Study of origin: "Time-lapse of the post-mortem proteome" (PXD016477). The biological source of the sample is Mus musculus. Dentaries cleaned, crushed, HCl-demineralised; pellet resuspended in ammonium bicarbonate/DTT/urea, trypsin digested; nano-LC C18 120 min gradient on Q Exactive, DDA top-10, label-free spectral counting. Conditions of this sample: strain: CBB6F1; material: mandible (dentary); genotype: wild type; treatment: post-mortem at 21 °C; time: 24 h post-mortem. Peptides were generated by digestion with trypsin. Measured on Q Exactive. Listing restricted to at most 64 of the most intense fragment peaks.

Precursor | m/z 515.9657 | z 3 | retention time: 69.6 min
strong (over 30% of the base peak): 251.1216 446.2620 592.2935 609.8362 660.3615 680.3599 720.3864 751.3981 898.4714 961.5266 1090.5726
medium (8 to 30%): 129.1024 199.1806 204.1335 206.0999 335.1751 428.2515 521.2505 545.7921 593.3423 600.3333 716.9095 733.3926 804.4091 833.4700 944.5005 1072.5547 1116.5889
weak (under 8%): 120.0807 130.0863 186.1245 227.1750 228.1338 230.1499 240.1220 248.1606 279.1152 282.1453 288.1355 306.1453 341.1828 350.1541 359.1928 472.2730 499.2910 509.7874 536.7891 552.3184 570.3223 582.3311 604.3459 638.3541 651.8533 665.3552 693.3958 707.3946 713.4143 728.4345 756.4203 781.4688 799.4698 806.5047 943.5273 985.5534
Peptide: LLTKEQLKAWMGK - 99%
PTMs: none; Formula: C71H120N18O18S; Calculated monoisotopic mass: 1544.8749 Da; Share of listed intensity explained: 54%; Bond coverage: 11 of 12; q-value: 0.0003; Source protein: Serpin H1 (Serpinh1, P19324); Residues: 283-295; Organism: Mus musculus
Labelled peaks:
| m/z | ion |
|---|---|
| 204.13 | y2 |
| 335.18 | y3 |
| 521.25 | y4 |
| 592.29 | y5 |
| 720.39 | y6 |
| 833.47 | y7 |
| 961.53 | y8 |
| 1090.57 | y9 |
| 545.79 | y9^2+ |
| 609.84 | y10^2+ |
| 660.36 | y11^2+ |
| 716.91 | y12^2+ |
| 227.18 | b2 |
| 713.41 | b6 |
| 129.10 | y1-18 |
| 130.09 | y1-17 |
| 186.12 | y2-18 |
| 288.14 | y5-17^2+ |
| 944.50 | y8-17 |
| 1072.55 | y9-18 |
| 536.79 | y9-18^2+ |
| 651.85 | y11-17^2+ |
| 199.18 | a2 |
| 230.15 | int. TK |
| 341.18 | int. TKE-18 |
| 359.19 | int. TKE |
| 472.27 | int. LTKE |
| 499.29 | int. KEQL |
Likely interfering peptide: MFASFPTTK (2+, m/z 515.26): y2 248.16, b2 279.12, b3 350.15, y4 446.26, y6 680.36, y7 751.40, y8 898.47